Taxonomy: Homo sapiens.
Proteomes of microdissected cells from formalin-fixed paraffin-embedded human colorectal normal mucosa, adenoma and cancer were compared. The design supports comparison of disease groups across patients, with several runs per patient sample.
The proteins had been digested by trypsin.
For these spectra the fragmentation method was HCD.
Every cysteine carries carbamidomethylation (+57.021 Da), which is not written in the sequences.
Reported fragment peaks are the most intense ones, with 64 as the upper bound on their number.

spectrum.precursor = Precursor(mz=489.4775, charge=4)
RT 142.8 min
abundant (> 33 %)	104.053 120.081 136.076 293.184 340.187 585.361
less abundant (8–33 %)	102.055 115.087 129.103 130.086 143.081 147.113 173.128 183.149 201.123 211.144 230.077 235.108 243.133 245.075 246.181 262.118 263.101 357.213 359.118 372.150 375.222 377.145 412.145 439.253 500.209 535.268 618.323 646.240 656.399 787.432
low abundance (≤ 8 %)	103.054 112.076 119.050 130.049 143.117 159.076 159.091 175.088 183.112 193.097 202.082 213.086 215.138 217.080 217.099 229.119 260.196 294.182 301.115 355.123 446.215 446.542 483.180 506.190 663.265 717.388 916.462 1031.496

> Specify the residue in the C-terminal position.
That is lysine (K).

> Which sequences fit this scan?
AANDAGYFNDEMAPIEVK (secure)

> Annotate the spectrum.
mz,ion
102.06,immonium E
104.05,immonium M
115.09,a2
120.08,immonium F
129.10,y1-H2O
130.09,y1-NH3
136.08,immonium Y
143.08,b2
147.11,y1
183.15,int PI-CO
201.12,int EV-CO
202.08,int ND-CO
211.14,int PI
215.14,int IE-CO
217.08,int DE-CO
229.12,int EV
230.08,int ND
243.13,int IE
245.08,int DE
246.18,y2
262.12,int FN
293.18,y5(2+)
301.12,int AND
340.19,int PIE
355.12,b4-NH3
357.21,y3-H2O
359.12,int NDE
372.15,b4
375.22,y3
377.15,int FND
439.25,int PIEV
483.18,b6-NH3
500.21,b6
506.19,int FNDE
585.36,y5
646.24,b7-NH3
656.40,y6
663.27,b7
787.43,y7
1031.50,y9